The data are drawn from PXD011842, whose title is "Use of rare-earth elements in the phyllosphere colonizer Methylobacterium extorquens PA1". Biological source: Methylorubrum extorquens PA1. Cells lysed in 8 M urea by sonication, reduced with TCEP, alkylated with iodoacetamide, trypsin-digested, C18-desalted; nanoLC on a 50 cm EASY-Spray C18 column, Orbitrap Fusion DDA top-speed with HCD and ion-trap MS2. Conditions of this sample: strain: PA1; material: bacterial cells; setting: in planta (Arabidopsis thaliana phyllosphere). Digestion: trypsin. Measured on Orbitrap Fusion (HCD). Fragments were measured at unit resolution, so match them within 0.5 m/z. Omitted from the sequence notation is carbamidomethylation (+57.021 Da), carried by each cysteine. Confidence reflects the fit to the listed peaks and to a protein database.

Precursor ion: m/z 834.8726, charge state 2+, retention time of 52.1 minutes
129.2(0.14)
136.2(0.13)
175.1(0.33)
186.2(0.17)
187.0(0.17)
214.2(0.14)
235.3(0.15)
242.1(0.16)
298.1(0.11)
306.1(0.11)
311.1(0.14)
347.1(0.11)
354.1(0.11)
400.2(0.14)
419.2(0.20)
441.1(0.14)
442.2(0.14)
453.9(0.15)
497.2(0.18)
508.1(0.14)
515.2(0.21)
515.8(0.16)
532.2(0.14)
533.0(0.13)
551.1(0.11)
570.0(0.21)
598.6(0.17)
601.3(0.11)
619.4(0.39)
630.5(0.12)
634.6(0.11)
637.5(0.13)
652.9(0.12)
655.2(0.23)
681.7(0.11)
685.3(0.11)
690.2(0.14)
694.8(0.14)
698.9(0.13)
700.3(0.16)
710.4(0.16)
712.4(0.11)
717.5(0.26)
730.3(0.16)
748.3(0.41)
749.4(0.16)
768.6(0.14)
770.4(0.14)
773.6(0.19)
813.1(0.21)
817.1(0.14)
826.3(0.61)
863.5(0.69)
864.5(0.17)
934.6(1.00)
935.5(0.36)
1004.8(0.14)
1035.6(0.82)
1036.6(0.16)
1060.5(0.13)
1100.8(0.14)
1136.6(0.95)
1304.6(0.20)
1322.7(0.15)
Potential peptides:
* GSSDGETTADESLLMR (confidence 99%)
PTMs: none; Chemical formula: C65H109N19O30S; Monoisotopic mass: 1667.7308 Da; Error: -0.1 ppm; Observed mass: 1667.731 Da
Identified fragments:
* 934.6 = y8
* 1136.6 = y10
* 1035.6 = y9
* 863.5 = y7
* 826.3 = parent-H2O++
* 748.3 = y6
* 619.4 = y5
* 935.5 = y8 isotope
* 175.1 = y1
* 515.2 = b6-H2O or y4-NH3
* 419.2 = y3
* 1304.6 = y12-H2O
* 864.5 = y7 isotope
* 1036.6 = y9 isotope
* 730.3 = y6-H2O
* 749.4 = y6 isotope
* 1322.7 = y12
* 214.2 = b3-H2O
* 532.2 = y4
* 347.1 = b4
* 306.1 = y2
* 601.3 = y5-H2O